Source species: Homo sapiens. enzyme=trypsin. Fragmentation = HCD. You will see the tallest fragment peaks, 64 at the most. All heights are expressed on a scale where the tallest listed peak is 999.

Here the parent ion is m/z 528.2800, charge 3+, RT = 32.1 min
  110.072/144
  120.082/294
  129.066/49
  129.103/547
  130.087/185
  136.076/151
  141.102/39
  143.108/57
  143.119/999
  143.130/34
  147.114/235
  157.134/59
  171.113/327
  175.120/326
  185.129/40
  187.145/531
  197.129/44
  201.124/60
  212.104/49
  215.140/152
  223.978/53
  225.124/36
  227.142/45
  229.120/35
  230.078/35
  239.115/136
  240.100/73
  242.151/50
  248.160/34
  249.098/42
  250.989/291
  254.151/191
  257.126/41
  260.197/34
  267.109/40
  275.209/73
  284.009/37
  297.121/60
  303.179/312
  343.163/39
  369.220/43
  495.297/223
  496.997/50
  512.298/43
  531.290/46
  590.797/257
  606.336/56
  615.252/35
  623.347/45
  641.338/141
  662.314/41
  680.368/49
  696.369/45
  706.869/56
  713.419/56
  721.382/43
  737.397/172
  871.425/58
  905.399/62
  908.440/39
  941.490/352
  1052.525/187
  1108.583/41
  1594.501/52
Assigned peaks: a2 at 143.119 | y1-H2O at 129.103 | internal-TL-CO at 187.145 | y8 at 941.490 | b2 at 171.113 | imm(F) at 120.082 | y1 at 147.114 | y4 at 495.297 | b3-H2O at 254.151 | y9-NH3 at 1052.525 | y1-NH3 at 130.087 | y6 at 737.397 | internal-TL at 215.140 | imm(Y) at 136.076 | y2 at 275.209 | internal-VT at 201.124 | y12++ at 706.869 | y5-NH3 at 606.336 | y5 at 623.347 | internal-TL-H2O at 197.129
Putative IDs:
  AVTLQ[Deamidated]QGFNQGYKK (0.80)
  AVTLQQ[Deamidated]GFNQGYKK (0.20)
These differ only in where the modification sits.
Protein: Protein YAE1 homolog (YAE1, Q9NRH1); Organism: Homo sapiens; Neutral mass: 1581.818 Da